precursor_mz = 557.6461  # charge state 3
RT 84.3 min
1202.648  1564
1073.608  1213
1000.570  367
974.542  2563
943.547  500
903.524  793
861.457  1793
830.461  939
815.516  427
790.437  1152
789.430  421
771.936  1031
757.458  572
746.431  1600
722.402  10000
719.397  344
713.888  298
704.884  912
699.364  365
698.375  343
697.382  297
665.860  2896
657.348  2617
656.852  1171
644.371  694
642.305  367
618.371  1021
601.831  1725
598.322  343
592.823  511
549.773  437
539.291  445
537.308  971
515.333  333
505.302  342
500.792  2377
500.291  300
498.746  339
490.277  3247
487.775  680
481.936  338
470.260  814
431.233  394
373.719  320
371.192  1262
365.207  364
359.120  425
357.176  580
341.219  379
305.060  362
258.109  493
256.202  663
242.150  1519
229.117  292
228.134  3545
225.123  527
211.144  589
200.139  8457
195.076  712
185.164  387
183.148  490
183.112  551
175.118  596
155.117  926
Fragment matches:
m/z 175.118: y1
m/z 200.139: a2
m/z 228.134: b2
m/z 229.117: int EV
m/z 242.150: int LQ
m/z 258.109: int QE
m/z 341.219: b3
m/z 357.176: int QEV
m/z 365.207: y6-NH3++
m/z 371.192: int LQE
m/z 373.719: y6++
m/z 431.233: y7++
m/z 470.260: int VLQE
m/z 481.936: y12+++
m/z 487.775: y8++
m/z 490.277: y4
m/z 537.308: y9++
m/z 592.823: y10-H2O++
m/z 598.322: b5
m/z 601.831: y10++
m/z 618.371: y5
m/z 656.852: y11-H2O++
m/z 657.348: y11-NH3++
m/z 665.860: y11++
m/z 697.382: b6
m/z 713.888: y12-NH3++
m/z 722.402: y12++
m/z 746.431: y6
m/z 771.936: y13++
m/z 861.457: y7
m/z 974.542: y8
m/z 1073.608: y9
m/z 1202.648: y10
Proposed sequence: (+57.02)-AVLQEVLDQKPAFR, medium, 80%
Precursor neutral mass: 1669.916 Da

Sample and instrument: The analysed material came from Arabidopsis thaliana. Digestion of the proteins employed trypsin.